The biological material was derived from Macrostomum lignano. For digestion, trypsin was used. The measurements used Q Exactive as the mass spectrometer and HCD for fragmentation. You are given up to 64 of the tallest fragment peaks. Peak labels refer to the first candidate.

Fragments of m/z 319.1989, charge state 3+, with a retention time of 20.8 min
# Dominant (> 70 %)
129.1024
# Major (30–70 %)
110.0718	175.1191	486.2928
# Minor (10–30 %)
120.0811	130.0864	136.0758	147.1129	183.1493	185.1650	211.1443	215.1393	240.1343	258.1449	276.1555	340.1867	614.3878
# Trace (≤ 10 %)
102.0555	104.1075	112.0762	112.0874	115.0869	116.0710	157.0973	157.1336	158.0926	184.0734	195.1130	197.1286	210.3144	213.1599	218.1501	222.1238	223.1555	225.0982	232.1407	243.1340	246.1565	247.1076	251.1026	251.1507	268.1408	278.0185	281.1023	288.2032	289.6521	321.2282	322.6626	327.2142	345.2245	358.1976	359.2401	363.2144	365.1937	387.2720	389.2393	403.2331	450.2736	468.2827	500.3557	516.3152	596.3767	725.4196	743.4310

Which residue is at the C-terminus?
Lysine, symbol K.

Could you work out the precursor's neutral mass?
The m/z less the proton mass (1.00728), all multiplied by 3, is 954.575 Da.

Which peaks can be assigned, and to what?
147.1129 (y1); 276.1555 (y2); 389.2393 (y3); 486.2928 (y4); 614.3878 (y5); 743.4310 (y6); 213.1599 (b2); 129.1024 (y1-H2O); 130.0864 (y1-NH3); 258.1449 (y2-H2O); 468.2827 (y4-H2O); 596.3767 (y5-H2O); 725.4196 (y6-H2O); 363.2144 (y6-H2O++); 185.1650 (a2); 340.1867 (int PLE); 102.0555 (immonium E)

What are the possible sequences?
VLEKPLEK
Certainty: very strong, 99%
Lower-ranked matches: none found